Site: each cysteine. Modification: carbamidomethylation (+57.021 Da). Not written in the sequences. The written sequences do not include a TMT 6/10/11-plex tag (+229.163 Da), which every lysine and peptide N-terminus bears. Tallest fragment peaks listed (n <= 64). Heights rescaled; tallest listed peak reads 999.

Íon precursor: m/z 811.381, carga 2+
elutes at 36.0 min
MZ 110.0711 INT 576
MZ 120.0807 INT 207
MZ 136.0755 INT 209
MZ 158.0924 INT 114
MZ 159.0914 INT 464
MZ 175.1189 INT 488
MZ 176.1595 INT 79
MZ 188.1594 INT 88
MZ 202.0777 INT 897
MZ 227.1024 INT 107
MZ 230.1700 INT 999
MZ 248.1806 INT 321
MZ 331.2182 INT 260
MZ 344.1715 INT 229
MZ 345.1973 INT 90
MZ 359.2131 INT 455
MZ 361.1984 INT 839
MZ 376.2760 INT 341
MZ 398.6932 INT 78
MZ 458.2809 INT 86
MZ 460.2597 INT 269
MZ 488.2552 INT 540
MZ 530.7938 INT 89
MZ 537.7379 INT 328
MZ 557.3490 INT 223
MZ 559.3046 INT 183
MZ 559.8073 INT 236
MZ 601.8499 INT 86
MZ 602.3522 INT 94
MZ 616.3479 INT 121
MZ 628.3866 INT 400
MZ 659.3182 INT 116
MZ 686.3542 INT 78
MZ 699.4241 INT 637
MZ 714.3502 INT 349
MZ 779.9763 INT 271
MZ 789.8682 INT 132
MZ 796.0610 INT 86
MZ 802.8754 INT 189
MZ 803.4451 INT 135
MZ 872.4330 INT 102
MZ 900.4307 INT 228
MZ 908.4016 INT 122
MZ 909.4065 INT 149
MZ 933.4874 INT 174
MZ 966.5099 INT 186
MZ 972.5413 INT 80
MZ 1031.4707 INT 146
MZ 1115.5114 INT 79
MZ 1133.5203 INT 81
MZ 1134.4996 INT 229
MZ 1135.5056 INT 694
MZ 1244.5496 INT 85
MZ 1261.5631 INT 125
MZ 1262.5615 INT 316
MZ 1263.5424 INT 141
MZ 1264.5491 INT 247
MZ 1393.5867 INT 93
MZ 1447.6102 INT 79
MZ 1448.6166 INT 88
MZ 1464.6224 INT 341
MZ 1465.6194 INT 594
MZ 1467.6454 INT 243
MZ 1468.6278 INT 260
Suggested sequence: EEPEWMTEWR
Match probability: 0.99
Modifications: only the fixed ones | Monoisotopic mass: 1620.7445 Da | Matched intensity: 38% | Backbone bonds with an ion: 7 of 9 | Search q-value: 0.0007
Marked peaks:
y1: 175.1189
y2: 361.1984
y6: 908.4016
y8: 1134.4996
y9: 1263.5424
b1: 359.2131
b2: 488.2552
b4: 714.3502
b5: 900.4307
b6: 1031.4707
b8: 1261.5631
y1-NH3: 158.0924
y2-NH3: 344.1715
a1: 331.2182
a2: 460.2597
a4: 686.3542
a5: 872.4330
immonium W: 159.0914
cleaved tag: 230.1700

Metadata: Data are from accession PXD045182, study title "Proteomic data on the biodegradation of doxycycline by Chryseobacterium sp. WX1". Sample organism: Chryseobacterium sp. P567. The digestion used trypsin. Acquisition: HCD on Orbitrap Exploris 480.